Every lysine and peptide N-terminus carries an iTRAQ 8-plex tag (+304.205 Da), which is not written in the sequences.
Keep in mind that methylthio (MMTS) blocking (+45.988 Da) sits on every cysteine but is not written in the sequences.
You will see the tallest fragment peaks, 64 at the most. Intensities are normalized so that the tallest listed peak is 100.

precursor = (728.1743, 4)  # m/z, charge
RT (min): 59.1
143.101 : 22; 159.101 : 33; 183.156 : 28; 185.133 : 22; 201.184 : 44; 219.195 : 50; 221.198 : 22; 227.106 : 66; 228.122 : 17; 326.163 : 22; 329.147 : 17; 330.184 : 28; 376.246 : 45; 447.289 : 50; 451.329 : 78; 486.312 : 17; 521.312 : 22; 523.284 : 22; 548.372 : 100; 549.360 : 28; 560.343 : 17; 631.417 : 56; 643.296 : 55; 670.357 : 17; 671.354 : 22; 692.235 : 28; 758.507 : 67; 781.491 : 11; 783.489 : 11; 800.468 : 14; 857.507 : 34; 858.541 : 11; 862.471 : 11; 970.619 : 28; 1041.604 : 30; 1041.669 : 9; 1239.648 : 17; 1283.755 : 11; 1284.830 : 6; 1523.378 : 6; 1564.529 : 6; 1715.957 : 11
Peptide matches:
#1 AALAPELALEIPSGSQADIPLPK (0.90)
Mass error: -1.9 ppm; Cleavages seen: 8 of 22; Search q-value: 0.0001; Species: Homo sapiens; Order not fixed by the main ion series: L3-A4, P5-E6, L7-A8, L9-E10, I11-I19, P20-L21, P22-K23
Matched peaks: 548.37 -> y2, 758.51 -> y4, 631.42 -> b4, 447.29 -> b2, 376.25 -> b1, 857.51 -> b6, 1041.60 -> b8, 329.15 -> internal PSGS, 1283.76 -> b10

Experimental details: Sample origin: Homo sapiens. Conditions of this sample: strain: Calu-3; material: cells. The proteins underwent trypsin digestion. Acquisition instrument: TripleTOF 5600.